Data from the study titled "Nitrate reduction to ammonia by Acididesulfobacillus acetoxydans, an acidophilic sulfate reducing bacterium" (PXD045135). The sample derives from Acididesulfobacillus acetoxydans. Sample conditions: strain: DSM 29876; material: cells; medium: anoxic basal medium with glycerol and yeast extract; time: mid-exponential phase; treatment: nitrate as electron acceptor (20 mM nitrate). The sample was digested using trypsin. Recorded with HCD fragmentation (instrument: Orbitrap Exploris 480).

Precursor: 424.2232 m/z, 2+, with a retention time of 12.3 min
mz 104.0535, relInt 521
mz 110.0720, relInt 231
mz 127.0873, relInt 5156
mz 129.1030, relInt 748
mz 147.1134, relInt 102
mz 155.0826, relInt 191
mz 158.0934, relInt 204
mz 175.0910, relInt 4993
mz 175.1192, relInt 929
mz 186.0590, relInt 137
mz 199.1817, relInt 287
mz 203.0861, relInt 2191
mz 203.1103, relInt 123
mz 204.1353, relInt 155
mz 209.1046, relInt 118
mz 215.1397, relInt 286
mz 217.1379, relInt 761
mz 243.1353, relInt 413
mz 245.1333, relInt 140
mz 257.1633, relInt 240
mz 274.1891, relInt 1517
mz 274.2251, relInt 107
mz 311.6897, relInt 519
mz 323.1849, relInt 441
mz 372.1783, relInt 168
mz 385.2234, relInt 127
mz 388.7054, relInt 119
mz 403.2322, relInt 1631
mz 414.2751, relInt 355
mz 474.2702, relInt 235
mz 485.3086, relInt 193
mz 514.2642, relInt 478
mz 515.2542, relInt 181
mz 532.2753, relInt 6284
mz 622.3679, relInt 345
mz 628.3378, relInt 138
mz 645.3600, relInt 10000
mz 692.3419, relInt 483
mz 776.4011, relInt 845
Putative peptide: AMIEEVR
Probability: 99%
Modifications: none
Calculated mass: 846.4269 Da
Error: +5.8 ppm
Explained intensity: 77%
Bond coverage: 6 of 6
Protein's organism: Acididesulfobacillus acetoxydans
Order taken from the database: none
Annotated peaks:
mz 104.0535, relInt 521, label imm M
mz 110.0720, relInt 231, label ?
mz 127.0873, relInt 5156, label ?
mz 129.1030, relInt 748, label ?
mz 147.1134, relInt 102, label ?
mz 155.0826, relInt 191, label ?
mz 158.0934, relInt 204, label y1-NH3
mz 175.0910, relInt 4993, label a2
mz 175.1192, relInt 929, label y1
mz 186.0590, relInt 137, label ?
mz 199.1817, relInt 287, label ?
mz 203.0861, relInt 2191, label b2
mz 203.1103, relInt 123, label ?
mz 204.1353, relInt 155, label ?
mz 209.1046, relInt 118, label ?
mz 215.1397, relInt 286, label int IE-CO
mz 217.1379, relInt 761, label int MI-CO
mz 243.1353, relInt 413, label int IE
mz 245.1333, relInt 140, label int MI
mz 257.1633, relInt 240, label y2-NH3
mz 274.1891, relInt 1517, label y2
mz 274.2251, relInt 107, label ?
mz 311.6897, relInt 519, label ?
mz 323.1849, relInt 441, label y5++
mz 372.1783, relInt 168, label int IEE
mz 385.2234, relInt 127, label y3-H2O
mz 388.7054, relInt 119, label y6++
mz 403.2322, relInt 1631, label y3
mz 414.2751, relInt 355, label ?
mz 474.2702, relInt 235, label ?
mz 485.3086, relInt 193, label ?
mz 514.2642, relInt 478, label y4-H2O
mz 515.2542, relInt 181, label y4-NH3
mz 532.2753, relInt 6284, label y4
mz 622.3679, relInt 345, label ?
mz 628.3378, relInt 138, label y5-NH3
mz 645.3600, relInt 10000, label y5
mz 692.3419, relInt 483, label ?
mz 776.4011, relInt 845, label y6